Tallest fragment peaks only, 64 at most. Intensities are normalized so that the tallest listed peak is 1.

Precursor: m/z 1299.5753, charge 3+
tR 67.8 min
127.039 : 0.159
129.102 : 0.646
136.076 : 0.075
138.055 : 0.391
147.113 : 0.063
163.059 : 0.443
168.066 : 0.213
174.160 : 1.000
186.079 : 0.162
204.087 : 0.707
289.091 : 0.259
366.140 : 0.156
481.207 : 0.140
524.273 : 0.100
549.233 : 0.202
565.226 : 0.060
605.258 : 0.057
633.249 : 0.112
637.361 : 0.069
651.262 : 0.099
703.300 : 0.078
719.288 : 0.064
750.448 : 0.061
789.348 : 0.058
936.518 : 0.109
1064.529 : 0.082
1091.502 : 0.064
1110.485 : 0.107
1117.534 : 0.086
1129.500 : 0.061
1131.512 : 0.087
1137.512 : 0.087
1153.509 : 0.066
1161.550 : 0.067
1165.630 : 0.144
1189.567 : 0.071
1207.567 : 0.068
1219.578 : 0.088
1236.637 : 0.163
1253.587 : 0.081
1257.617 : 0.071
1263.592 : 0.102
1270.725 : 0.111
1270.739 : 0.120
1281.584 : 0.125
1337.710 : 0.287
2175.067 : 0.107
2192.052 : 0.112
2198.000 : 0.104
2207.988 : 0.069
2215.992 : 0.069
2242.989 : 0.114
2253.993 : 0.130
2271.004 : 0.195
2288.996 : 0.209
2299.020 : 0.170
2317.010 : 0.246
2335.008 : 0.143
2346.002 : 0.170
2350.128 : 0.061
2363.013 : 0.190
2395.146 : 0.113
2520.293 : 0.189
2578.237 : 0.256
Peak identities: none made
What it could be: unassigned

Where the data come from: Protein digestion was performed with trypsin.